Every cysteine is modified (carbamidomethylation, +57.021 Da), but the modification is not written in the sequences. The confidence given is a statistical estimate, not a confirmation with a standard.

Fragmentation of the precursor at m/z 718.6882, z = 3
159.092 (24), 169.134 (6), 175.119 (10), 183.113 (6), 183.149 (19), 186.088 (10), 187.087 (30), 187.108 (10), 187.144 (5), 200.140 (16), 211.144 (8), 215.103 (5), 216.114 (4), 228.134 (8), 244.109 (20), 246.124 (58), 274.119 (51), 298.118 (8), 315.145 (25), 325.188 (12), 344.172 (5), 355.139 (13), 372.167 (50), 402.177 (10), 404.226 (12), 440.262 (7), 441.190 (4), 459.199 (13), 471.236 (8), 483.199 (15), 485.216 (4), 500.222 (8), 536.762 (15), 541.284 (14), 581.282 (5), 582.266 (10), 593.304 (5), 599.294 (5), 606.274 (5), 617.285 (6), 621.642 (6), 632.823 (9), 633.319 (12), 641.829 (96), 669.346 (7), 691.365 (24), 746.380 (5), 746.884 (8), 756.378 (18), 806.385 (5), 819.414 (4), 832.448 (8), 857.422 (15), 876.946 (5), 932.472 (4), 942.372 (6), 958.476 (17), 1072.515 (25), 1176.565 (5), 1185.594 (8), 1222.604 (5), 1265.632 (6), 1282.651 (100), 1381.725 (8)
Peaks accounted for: 159.092 -> imm. W | 175.119 -> y1 | 183.149 -> int PI-CO | 186.088 -> int QG | 200.140 -> int QV-CO | 211.144 -> int PI | 216.114 -> int GW-CO | 228.134 -> int QV | 244.109 -> int GW | 246.124 -> a2 | 274.119 -> b2 | 315.145 -> int WQ | 325.188 -> int QVP | 372.167 -> int WQG | 402.177 -> b3 | 404.226 -> y4 | 441.190 -> b4-H2O | 459.199 -> b4 | 471.236 -> int GWQV | 536.762 -> y10²⁺ | 541.284 -> y5 | 593.304 -> y11²⁺ | 632.823 -> y12-H2O²⁺ | 633.319 -> y12-NH3²⁺ | 641.829 -> y12²⁺ | 669.346 -> y6 | 691.365 -> y13²⁺ | 746.380 -> y14-H2O²⁺ | 746.884 -> y14-NH3²⁺ | 756.378 -> y7 | 857.422 -> y8 | 876.946 -> y16²⁺ | 958.476 -> y9 | 1072.515 -> y10 | 1185.594 -> y11 | 1265.632 -> y12-NH3 | 1282.651 -> y12 | 1381.725 -> y13
Candidate: SWQGWQVPINTTSQHSAAR (confidence 99%)
Modifications: none | Calculated monoisotopic mass: 2153.0402 Da | Precursor mass error: +1.2 ppm | Matched intensity: 79% | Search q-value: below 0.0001

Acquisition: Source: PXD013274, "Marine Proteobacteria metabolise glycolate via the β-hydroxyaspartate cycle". The sample was sourced from Paracoccus denitrificans PD1222. Sample conditions: strain: PD1222; material: cells; time: mid-exponential phase; extract: SDS lysate, tryptic peptides (SP3). Protease used: trypsin. The spectra were recorded on Q Exactive.